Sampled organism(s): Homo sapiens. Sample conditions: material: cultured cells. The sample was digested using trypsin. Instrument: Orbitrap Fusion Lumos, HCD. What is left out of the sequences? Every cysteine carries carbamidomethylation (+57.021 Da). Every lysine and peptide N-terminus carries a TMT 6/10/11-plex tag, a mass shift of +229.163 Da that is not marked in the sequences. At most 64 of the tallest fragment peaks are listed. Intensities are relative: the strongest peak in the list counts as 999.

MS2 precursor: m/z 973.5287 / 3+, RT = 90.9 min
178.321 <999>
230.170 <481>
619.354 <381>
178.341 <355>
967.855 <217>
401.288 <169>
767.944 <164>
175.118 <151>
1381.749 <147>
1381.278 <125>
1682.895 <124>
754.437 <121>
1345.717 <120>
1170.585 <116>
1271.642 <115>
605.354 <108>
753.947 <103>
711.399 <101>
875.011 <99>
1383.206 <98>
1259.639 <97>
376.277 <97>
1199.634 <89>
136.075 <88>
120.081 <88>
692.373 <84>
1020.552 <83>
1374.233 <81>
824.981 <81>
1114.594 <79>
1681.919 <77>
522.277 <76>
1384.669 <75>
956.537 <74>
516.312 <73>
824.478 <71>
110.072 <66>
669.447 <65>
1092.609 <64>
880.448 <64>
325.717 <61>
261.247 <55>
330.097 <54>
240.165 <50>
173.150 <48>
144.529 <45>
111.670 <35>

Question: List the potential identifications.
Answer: YEGLMGKPSILTYQYAEDLIR (high, 99%)

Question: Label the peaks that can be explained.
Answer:
* 175.118 = y1
* 401.288 = y3
* 516.312 = y4
* 1170.585 = y9
* 1271.642 = y10
* 522.277 = b2
* 692.373 = b4
* 880.448 = b6
* 619.354 = b7(2+)
* 711.399 = b9(2+)
* 767.944 = b10(2+)
* 824.478 = b11(2+)
* 875.011 = b12(2+)
* 956.537 = b13(2+)
* 1020.552 = b14(2+)
* 1259.639 = b18(2+)
* 967.855 = precursor-NH3(3+)
* 136.075 = Y immonium
* 230.170 = intact tag
* 824.981 = b11(2+) isotope

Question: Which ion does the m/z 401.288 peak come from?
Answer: What appears at m/z 401.288 is y3, namely the last 3 residues (LIR), charge 1+.